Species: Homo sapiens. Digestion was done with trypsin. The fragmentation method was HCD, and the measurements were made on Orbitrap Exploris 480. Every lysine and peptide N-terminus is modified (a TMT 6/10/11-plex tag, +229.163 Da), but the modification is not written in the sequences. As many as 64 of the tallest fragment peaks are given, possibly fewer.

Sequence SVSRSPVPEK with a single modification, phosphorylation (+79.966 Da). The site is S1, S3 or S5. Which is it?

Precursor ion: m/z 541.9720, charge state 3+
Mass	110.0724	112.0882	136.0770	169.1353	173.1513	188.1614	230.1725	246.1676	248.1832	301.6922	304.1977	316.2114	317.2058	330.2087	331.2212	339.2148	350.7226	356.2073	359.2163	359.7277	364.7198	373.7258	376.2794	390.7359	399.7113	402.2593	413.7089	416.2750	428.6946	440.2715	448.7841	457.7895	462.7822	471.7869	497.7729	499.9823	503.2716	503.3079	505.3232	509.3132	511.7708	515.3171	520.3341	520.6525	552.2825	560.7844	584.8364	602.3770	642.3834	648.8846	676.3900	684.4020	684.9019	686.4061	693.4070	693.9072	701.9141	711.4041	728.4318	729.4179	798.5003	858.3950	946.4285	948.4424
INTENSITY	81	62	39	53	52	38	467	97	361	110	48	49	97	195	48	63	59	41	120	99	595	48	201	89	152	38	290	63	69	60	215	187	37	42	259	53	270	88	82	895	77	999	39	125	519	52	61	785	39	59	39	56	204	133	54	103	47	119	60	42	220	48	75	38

Modification site S5, peptide SVSRS[Phospho]PVPEK. S5 accounts for b4^2+ at 330.2087 and b3 at 503.3079, which S3 cannot do. The ion evidence from b1 at 317.2058, b4^2+ at 330.2087 and b3 at 503.3079 matches a modified S5 and not a modification on S1.

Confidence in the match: 0.99
Labelled peaks: prec-H3PO4^3+ at 509.31 | y3 at 602.38 | b5-H3PO4^2+ at 364.72 | tag ion at 230.17 | b5^2+ at 413.71 | y5 at 798.50 | y1 at 376.28 | b4^2+ at 330.21 | y3^2+ at 301.69 | b1 at 317.21 | b3 at 503.31 | y2 at 505.32 | b7^2+ at 511.77 | b2 at 416.28 | imm(R-NH3) at 112.09 | b5-H3PO4 at 728.43 | b4-NH3 at 642.38 | b7-H3PO4^2+ at 462.78